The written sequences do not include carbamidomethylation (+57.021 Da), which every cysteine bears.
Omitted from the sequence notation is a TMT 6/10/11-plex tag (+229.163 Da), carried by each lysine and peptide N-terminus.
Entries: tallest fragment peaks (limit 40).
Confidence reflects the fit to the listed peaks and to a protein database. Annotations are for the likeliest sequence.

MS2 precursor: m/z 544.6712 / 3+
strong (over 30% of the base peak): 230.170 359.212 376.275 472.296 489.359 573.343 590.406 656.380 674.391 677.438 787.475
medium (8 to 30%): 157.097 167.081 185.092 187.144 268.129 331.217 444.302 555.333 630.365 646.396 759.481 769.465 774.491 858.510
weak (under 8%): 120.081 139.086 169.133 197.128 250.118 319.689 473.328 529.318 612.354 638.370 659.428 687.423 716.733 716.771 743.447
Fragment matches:
y1: 376.275
y2: 489.359
y3: 590.406
y4: 677.438
y5: 774.491
b1: 359.212
b2: 472.296
b3: 573.343
b4: 674.391
b5: 787.475
b6: 858.510
y4-H2O: 659.428
b3-H2O: 555.333
b4-H2O: 656.380
b5-H2O: 769.465
a1: 331.217
a2: 444.302
a4: 646.396
a5: 759.481
int. PS-CO: 157.097
int. PS-H2O: 167.081
int. PS: 185.092
cleaved tag: 230.170
Peptide matches:
1. EITTLAPSTIK - 80%
2. EITTLAPSTLK - 15%
Observed mass: 1630.992 Da

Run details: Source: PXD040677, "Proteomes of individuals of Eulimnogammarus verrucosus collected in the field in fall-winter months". Experimental condition: organism: Eulimnogammarus verrucosus; material: whole body; setting: lake littoral, field collected. The protease used was trypsin. Recorded on Q Exactive HF. Charge deconvolution was applied to those fragments whose charge was readable.